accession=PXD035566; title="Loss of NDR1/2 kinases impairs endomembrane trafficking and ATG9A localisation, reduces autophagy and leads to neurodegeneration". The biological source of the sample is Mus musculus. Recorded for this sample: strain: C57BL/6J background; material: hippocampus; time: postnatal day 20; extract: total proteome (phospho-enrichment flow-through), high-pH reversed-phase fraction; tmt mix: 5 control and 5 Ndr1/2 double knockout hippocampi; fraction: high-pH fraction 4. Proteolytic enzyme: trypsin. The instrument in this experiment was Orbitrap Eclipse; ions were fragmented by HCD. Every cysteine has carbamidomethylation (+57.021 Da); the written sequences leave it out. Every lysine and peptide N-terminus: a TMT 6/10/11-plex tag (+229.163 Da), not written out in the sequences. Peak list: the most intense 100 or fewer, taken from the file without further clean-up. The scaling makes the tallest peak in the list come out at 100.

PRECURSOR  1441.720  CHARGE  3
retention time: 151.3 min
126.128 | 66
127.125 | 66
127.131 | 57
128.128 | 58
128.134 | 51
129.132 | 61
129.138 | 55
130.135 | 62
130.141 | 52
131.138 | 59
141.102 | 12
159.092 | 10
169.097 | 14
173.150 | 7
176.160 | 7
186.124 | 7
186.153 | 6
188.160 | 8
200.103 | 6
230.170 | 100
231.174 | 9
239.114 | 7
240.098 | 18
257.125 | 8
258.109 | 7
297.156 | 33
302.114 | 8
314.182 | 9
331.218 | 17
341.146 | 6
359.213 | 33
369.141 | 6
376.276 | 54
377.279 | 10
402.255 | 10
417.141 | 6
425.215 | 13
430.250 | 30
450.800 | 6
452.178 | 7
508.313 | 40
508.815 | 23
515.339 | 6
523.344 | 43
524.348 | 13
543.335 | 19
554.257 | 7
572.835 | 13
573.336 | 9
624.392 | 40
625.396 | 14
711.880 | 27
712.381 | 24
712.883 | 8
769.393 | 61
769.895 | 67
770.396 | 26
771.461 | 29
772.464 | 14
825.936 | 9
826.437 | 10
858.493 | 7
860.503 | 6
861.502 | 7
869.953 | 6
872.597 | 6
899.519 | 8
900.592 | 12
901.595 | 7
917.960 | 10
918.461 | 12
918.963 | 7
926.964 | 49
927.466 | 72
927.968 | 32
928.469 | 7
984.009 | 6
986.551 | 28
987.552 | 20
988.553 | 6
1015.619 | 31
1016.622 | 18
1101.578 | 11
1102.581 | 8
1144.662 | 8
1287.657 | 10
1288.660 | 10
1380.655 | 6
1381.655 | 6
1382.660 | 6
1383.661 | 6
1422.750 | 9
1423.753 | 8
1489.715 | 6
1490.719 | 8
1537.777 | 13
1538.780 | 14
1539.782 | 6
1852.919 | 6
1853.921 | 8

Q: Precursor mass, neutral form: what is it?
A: 4322.138 Da, calculated as (m/z − 1.00728) × 3.

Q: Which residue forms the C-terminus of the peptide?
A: K = lysine.

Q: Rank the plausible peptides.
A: EALKDEYDDLSDLTPAQQETLSDWDSQFTFK
Probability: 0.99
Runners-up: none

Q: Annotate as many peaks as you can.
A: reporter ion (126.128) | reporter ion (127.125) | reporter ion (127.131) | reporter ion (128.128) | reporter ion (128.134) | reporter ion (129.132) | reporter ion (129.138) | reporter ion (130.135) | reporter ion (130.141) | reporter ion (131.138) | int. PA-CO (141.102) | Imm-W (159.092) | int. PA (169.097) | int. AQ (200.103) | tag ion (230.170) | tag ion+i (231.174) | int. QE-H2O (240.098) | int. QQ (257.125) | int. QE (258.109) | int. PAQ (297.156) | int. DW (302.114) | a1 (331.218) | b1 (359.213) | y1 (376.276) | y1+i (377.279) | a2 (402.255) | int. DWD (417.141) | int. PAQQ (425.215) | b2 (430.250) | b4^2 (450.800) | b5^2 (508.313) | b5^2+i (508.815) | a3 (515.339) | y2 (523.344) | y2+i (524.348) | b3 (543.335) | int. PAQQE (554.257) | b6^2 (572.835) | b6^2+i (573.336) | y3 (624.392) | y3+i (625.396) | b8^2 (711.880) | b8^2+i (712.381) | b8^2+2i (712.883) | b9^2 (769.393) | b9^2+i (769.895) | b9^2+2i (770.396) | y4 (771.461) | y4+i (772.464) | b10^2 (825.936) | b10^2+i (826.437) | a4 (872.597) | y5 (899.519) | b4 (900.592) | b4+i (901.595) | b12-H2O^2 (917.960) | b12-H2O^2+i (918.461) | b12-H2O^2+2i (918.963) | b12^2 (926.964) | b12^2+i (927.466) | b12^2+2i (927.968) | b12^2+3i (928.469) | y6 (986.551) | y6+i (987.552) | y6+2i (988.553) | b5 (1015.619) | b5+i (1016.622) | y7 (1101.578) | y7+i (1102.581) | b6 (1144.662) | y8 (1287.657) | y8+i (1288.660) | b8 (1422.750) | b8+i (1423.753) | y10 (1489.715) | y10+i (1490.719) | b9 (1537.777) | b9+i (1538.780) | b9+2i (1539.782) | b12 (1852.919) | b12+i (1853.921)

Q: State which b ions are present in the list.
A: b1, b2, b3, b4, b5, b6, b8, b9, b10 and b12.